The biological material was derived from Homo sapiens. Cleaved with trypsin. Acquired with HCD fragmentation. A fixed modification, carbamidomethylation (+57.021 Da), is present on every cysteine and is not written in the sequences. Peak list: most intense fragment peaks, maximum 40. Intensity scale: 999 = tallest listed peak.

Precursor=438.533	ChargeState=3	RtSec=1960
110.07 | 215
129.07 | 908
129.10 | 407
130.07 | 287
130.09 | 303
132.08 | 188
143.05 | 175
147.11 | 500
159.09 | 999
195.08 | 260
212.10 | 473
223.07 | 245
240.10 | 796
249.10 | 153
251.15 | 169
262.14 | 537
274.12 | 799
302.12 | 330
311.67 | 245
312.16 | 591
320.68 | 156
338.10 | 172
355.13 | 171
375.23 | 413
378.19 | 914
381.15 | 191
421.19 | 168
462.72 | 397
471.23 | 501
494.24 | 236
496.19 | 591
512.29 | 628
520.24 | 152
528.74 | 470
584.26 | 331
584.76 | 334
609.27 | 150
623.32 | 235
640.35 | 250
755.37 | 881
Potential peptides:
1. EQDWDQHLDK - 0.99
Modifications: none
Elemental formula: C56H80N16O21
Share of listed intensity explained: 76%
Backbone bonds with an ion: 8 of 9
Protein: Transient receptor potential cation channel subfamily V member 5 (TRPV5, Q9NQA5)
Location: 26-35
Precursor neutral mass: 1312.577 Da
Fragment assignments:
y1 147.11
y2 262.14
y3 375.23
y4 512.29
y5 640.35
y5++ 320.68
y6 755.37
y6++ 378.19
y7++ 471.23
y8++ 528.74
y1-H2O 129.10
y1-NH3 130.09
y5-NH3 623.32
y5-H2O++ 311.67
y5-NH3++ 312.16
y7-NH3++ 462.72
y8-NH3++ 520.24
y9-NH3++ 584.26
b2-H2O 240.10
b3-H2O 355.13
int(HL) 251.15
int(DW-CO) 274.12
int(DW) 302.12
int(DQH) 381.15
int(DQHL) 494.24
immonium H 110.07
immonium W 159.09
y9-NH3++ isotope 584.76